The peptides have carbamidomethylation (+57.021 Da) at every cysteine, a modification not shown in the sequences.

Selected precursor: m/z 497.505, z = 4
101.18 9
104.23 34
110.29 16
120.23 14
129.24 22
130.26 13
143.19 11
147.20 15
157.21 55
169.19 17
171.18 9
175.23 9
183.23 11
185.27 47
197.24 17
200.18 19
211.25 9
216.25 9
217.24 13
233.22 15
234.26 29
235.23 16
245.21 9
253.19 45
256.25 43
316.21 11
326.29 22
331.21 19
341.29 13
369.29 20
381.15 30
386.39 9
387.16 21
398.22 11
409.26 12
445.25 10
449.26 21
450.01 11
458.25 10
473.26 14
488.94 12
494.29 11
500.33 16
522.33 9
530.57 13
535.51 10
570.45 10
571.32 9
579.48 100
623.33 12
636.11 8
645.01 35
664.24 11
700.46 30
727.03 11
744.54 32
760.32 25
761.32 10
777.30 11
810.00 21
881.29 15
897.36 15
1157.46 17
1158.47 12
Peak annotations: {"147.20": "y1", "234.26": "y2", "381.15": "y3", "494.29": "y4", "623.33": "y5", "760.32": "y6", "897.36": "y7", "1157.46": "y9", "579.48": "y9++", "645.01": "y10++", "473.26": "y11+++", "744.54": "y12++", "810.00": "y13++", "185.27": "b2", "256.25": "b3", "369.29": "b4", "500.33": "b5", "216.25": "y2-H2O", "217.24": "y2-NH3", "157.21": "a2", "104.23": "imm M", "110.29": "imm H", "120.23": "imm F", "761.32": "y6 M+1", "1158.47": "y9 M+1"}
Proposed sequence: LAALMAQMPYHHEIFSK - almost certain
PTMs: none | Chemical formula: C91H139N23O23S2 | Share of listed intensity explained: 54% | Source protein: Uncharacterized protein (SPN3US_0257, G5DF00) | Position in protein: 106-122 | Protein's organism: Salmonella phage | Observed mass: 1985.991 Da

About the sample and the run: Source organism: Salmonella phage SPN3US. The sample: material: cells; medium: M9CA medium with glucose. Proteolytic enzyme: trypsin. Spectrometer: Orbitrap Fusion Lumos. Fragment masses are of low resolution, good to about 0.5 m/z.